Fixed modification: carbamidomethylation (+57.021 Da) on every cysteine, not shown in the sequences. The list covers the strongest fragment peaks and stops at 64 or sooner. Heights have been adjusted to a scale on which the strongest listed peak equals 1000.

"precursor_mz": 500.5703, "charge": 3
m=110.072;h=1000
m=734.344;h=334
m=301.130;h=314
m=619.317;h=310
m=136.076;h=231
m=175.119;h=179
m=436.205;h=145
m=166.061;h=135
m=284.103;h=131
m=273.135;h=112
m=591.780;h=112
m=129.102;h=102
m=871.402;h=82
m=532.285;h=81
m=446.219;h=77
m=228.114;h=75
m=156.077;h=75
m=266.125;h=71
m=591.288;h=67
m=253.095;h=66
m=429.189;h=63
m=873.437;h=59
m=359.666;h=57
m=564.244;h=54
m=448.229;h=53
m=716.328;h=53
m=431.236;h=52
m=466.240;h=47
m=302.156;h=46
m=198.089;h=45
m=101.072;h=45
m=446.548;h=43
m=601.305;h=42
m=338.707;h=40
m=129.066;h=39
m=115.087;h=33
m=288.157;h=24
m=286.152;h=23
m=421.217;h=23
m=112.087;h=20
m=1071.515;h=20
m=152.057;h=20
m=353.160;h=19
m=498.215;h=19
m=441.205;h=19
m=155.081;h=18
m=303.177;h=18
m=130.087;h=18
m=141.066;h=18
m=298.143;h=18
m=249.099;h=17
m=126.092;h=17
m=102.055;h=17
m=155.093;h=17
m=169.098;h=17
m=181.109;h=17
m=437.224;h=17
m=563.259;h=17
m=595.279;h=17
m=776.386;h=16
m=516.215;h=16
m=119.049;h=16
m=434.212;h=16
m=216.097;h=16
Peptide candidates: {"YHQSLHDSTQQR": 0.99}
Modifications: none; Molecular formula: C62H94N22O22; Monoisotopic mass: 1498.6913 Da; Mass error: -1.5 ppm; Intensity explained: 74%; Backbone bonds with an ion: 10 of 11; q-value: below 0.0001; Protein: Uncharacterized protein (NCU03830, Q7S7R3); Protein positions: 24-35
Identified fragments: H immonium 110.072, y6 734.344, b2 301.130, y5 619.317, Y immonium 136.076, y1 175.119, y7++ 436.205, a2 273.135, y10-NH3++ 591.780, y7 871.402, y4 532.285, y11+++ 446.219, internal HQ 266.125, y10-H2O++ 591.288, internal HD 253.095, b3 429.189, y6-H2O 716.328, y3 431.236, internal HQSL 466.240, internal QS-H2O 198.089, Q immonium 101.072, y5-H2O 601.305, y2-NH3 286.152, R-NH3 immonium 112.087, y9 1071.515, internal HQS 353.160, b4-H2O 498.215, y2 303.177, internal QS 216.097

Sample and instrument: Taxon: Neurospora crassa. Sample details: strain: FGSC 2489; genotype: wild type; medium: Vogel's salts, pre-grown on 2% sucrose; treatment: D-galacturonic acid + L-rhamnose; dose: 1 mM each; time: 2 minute. Proteins were cut into peptides with trypsin. Acquired on Q Exactive.